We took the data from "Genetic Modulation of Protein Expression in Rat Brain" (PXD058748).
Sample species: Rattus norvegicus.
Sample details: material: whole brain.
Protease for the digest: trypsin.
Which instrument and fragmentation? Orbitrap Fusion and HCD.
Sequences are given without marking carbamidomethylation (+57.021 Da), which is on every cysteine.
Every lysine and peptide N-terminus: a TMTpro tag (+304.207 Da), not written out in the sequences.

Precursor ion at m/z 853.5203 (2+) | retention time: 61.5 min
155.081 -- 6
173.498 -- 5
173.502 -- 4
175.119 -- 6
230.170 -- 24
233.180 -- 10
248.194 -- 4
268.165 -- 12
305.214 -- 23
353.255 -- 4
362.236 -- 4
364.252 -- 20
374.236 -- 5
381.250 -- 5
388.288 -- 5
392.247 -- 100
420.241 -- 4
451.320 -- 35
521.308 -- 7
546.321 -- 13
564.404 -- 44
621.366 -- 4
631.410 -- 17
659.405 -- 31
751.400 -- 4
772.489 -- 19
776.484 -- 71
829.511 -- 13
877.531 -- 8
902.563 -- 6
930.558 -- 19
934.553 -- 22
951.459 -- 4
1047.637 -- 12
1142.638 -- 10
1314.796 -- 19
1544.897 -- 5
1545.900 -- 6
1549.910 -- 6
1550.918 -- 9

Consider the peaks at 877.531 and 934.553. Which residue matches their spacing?
They sit 57.022 apart, and that matches glycine (G) (residue mass 57.021).

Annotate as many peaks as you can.
451.320 y1 +K; 564.404 y2 +L; 776.484 y4 +PD; 877.531 y5 +T; 934.553 y6 +G; 1047.637 y7 +L; 1314.796 y10 +PGL; 392.247 b1 +S; 546.321 b3 +PG; 659.405 b4 +L; 772.489 b5 +L; 829.511 b6 +G; 930.558 b7 +T; 1142.638 b9 +PD; 364.252 a1; 631.410 a4; 902.563 a7; 155.081 PG internal; 268.165 PGL internal; 381.250 PGLL internal; 305.214 cleaved tag

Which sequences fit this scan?
SPGLLGTPDLK
Estimated confidence: almost certain

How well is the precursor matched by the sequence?
Error in ppm: -0.6 (calculated m/z 853.5208).